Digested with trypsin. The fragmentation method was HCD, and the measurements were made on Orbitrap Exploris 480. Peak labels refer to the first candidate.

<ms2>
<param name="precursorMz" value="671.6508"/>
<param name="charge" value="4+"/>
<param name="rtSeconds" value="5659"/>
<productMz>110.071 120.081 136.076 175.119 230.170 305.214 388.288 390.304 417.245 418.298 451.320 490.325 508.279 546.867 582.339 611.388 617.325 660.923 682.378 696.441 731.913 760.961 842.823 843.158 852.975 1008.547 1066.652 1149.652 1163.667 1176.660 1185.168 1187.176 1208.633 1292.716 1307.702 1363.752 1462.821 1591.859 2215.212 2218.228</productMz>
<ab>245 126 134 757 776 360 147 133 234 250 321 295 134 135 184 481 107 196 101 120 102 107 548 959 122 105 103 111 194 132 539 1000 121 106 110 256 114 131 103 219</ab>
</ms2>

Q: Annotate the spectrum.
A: y1 175.119 | y3 417.245 | y5 617.325 | y8 1163.667 | y8 2+ 582.339 | y9 1292.716 | y10 1363.752 | y10 2+ 682.378 | y11 1462.821 | y11 2+ 731.913 | y12 1591.859 | y13 2+ 852.975 | b1 418.298 | b3 2+ 490.325 | b4 2+ 546.867 | b5 2+ 611.388 | b6 2+ 660.923 | b7 2+ 696.441 | b8 2+ 760.961 | a1 390.304 | cleaved tag 305.214

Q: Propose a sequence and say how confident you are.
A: [+304.2071]-LK[+304.2071]ELEVAEGGK[+304.2071]AELER [99%]

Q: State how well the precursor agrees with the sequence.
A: Computed m/z 671.6507, giving +0.1 ppm error.

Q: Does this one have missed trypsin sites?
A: 2 skipped, after K2 and K11.

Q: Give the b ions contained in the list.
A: b1, b3, b4, b5, b6, b7 and b8.